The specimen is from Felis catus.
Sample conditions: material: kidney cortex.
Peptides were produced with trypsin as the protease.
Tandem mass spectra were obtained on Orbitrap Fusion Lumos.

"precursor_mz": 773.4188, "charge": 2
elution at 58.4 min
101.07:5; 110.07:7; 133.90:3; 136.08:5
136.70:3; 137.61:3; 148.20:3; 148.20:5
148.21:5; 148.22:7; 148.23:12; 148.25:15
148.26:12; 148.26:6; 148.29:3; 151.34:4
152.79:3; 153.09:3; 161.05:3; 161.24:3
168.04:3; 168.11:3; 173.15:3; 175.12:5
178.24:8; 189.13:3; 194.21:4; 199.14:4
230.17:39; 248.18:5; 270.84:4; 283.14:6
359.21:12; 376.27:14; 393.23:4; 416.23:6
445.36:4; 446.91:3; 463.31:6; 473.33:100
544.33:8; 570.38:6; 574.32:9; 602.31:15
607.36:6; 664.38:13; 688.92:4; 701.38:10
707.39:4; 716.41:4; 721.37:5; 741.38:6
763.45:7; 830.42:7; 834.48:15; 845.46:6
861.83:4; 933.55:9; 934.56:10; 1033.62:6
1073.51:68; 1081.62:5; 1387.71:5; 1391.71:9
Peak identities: 101.07: imm. Q | 230.17: tag ion | 359.21: b1 | 376.27: y1 | 416.23: b2 | 473.33: y2 | 574.32: a3 | 602.31: b3 | 701.38: b4 | 716.41: y4 | 830.42: b5 | 845.46: y5 | 1073.51: b7
Match: (tmt)-EGWVEQDPK(tmt), 99%
Formula: C64[13C]8H110N14[15N]2O21 | Monoisotopic mass: 1544.8241 Da | Error: -0.7 ppm | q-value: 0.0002 | Observed mass: 1544.823 Da